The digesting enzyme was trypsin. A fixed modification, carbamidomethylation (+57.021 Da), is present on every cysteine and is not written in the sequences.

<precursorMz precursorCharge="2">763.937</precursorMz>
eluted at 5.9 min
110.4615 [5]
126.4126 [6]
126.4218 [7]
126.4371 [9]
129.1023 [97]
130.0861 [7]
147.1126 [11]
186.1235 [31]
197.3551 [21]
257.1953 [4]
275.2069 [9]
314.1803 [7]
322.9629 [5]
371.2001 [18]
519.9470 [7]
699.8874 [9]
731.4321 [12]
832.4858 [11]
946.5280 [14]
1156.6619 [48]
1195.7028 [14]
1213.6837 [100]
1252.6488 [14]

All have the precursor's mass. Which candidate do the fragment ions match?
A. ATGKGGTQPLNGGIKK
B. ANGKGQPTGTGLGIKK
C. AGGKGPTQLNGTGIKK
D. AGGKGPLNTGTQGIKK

AGGKGPLNTGTQGIKK, option D. A count of matched b and y ions gives 3 for A, 5 for B, 7 for C and 10 for D.

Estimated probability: 90%
Labelled peaks:
* 129.1023 = y1-H2O
* 130.0861 = y1-NH3
* 147.1126 = y1
* 186.1235 = internal GK
* 257.1953 = y2-H2O
* 275.2069 = y2
* 314.1803 = b4
* 371.2001 = b5
* 731.4321 = y7
* 832.4858 = y8
* 946.5280 = y9
* 1156.6619 = y11
* 1213.6837 = y12
* 1252.6488 = b14